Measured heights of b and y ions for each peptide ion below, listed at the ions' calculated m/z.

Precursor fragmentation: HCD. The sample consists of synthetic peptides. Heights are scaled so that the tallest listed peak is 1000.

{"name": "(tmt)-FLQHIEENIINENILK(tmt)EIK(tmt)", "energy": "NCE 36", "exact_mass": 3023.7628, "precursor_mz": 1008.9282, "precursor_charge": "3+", "mz": [376.276, 377.239, 378.224, 434.766, 488.334, 489.360, 490.323, 499.287, 544.876, 563.808, 601.418, 618.381, 620.830, 658.439, 677.372, 722.961, 733.914, 755.440, 779.982, 790.935, 836.524, 855.457, 868.524, 893.066, 912.478, 950.088, 969.020, 975.660, 997.567, 1014.609, 1025.562, 1079.130, 1088.744, 1126.609, 1135.672, 1201.828, 1204.191, 1240.652, 1268.231, 1268.712, 1315.871, 1324.773, 1325.254, 1353.736, 1444.914, 1466.820, 1558.957, 1580.863, 1672.041, 1709.906, 1823.949], "intensity": [600, 430, 180, 100, 130, 320, 480, 190, 180, 290, 130, 1000, 990, 230, 480, 140, 80, 660, 260, 90, 200, 140, 400, 80, 140, 130, 70, 390, 310, 150, 20, 350, 440, 230, 240, 110, 510, 230, 70, 300, 180, 100, 200, 190, 100, 130, 250, 40, 110, 40, 30], "assignment": ["y(1)", "b(1)", "b(4)(2+)", "b(5)(2+)", "y(4)(2+)", "y(2)", "b(2)", "b(6)(2+)", "y(5)(2+)", "b(7)(2+)", "y(6)(2+)", "b(3)", "b(8)(2+)", "y(7)(2+)", "b(9)(2+)", "y(8)(2+)", "b(10)(2+)", "b(4)", "y(9)(2+)", "b(11)(2+)", "y(10)(2+)", "b(12)(2+)", "b(5)", "y(11)(2+)", "b(13)(2+)", "y(12)(2+)", "b(14)(2+)", "y(4)", "b(6)", "y(13)(2+)", "b(15)(2+)", "y(14)(2+)", "y(5)", "b(7)", "y(15)(2+)", "y(6)", "b(16)(2+)", "b(8)", "y(17)(2+)", "b(17)(2+)", "y(7)", "y(18)(2+)", "b(18)(2+)", "b(9)", "y(8)", "b(10)", "y(9)", "b(11)", "y(10)", "b(12)", "b(13)"]}

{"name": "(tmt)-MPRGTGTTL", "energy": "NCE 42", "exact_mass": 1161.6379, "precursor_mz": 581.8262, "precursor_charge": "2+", "mz": [132.102, 233.150, 336.197, 361.211, 386.720, 415.231, 458.263, 465.755, 516.279, 614.365, 705.389, 772.434, 802.442, 930.503], "intensity": [250, 490, 40, 1000, 30, 50, 60, 90, 210, 30, 30, 20, 440, 20], "assignment": ["y(1)", "y(2)", "b(4)(2+)", "b(1)", "b(5)(2+)", "b(6)(2+)", "b(2)", "b(7)(2+)", "b(8)(2+)", "b(3)", "y(7)", "b(5)", "y(8)", "b(7)"]}

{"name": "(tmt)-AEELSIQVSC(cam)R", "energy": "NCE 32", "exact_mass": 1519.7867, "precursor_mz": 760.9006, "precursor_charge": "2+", "mz": [175.119, 301.207, 335.150, 422.182, 430.250, 521.250, 559.292, 649.309, 672.377, 759.409, 762.393, 849.425, 872.493, 962.509, 1000.551, 1091.551, 1099.620, 1186.652, 1220.594, 1346.682], "intensity": [840, 600, 120, 280, 620, 160, 880, 280, 510, 900, 300, 550, 700, 680, 1000, 510, 640, 190, 670, 570], "assignment": ["y(1)", "b(1)", "y(2)", "y(3)", "b(2)", "y(4)", "b(3)", "y(5)", "b(4)", "b(5)", "y(6)", "y(7)", "b(6)", "y(8)", "b(7)", "y(9)", "b(8)", "b(9)", "y(10)", "b(10)"]}

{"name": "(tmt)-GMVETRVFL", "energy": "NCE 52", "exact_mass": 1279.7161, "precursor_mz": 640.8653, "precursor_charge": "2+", "mz": [132.102, 279.170, 287.192, 418.232, 452.250, 517.301, 534.340, 635.388, 646.343, 747.391, 764.430], "intensity": [40, 120, 520, 1000, 20, 530, 30, 70, 390, 90, 110], "assignment": ["y(1)", "y(2)", "b(1)", "b(2)", "b(6)(2+)", "b(3)", "y(4)", "y(5)", "b(4)", "b(5)", "y(6)"]}